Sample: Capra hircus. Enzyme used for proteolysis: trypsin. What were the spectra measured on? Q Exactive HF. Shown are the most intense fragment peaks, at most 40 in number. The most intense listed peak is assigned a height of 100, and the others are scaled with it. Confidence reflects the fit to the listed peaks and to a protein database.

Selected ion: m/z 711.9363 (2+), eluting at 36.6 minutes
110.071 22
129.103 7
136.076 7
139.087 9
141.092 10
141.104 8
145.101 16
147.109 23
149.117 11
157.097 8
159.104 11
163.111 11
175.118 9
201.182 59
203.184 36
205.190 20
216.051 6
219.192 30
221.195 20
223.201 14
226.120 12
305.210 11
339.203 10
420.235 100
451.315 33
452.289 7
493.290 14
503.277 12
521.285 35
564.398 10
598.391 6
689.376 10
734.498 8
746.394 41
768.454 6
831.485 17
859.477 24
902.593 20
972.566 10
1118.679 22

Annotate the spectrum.
226.120: PAG internal; 305.210: cleaved tag; 339.203: PAGL internal; 420.235: b1; 451.315: y1; 493.290: a2; 503.277: b2-H2O; 521.285: b2; 564.398: y2; 689.376: b4; 734.498: y4; 746.394: b5; 831.485: a6; 859.477: b6; 902.593: y6; 972.566: b7

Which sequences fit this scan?
[+304.2054]-DTPAGLLK[+304.2054]
Conf.: high
Lower-ranked matches: none in contention

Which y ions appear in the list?
y1, y2, y4 and y6.

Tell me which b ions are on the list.
b1, b2, b4, b5, b6 and b7.

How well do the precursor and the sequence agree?
By calculation the m/z is 711.9424, which means an error of -8.6 ppm.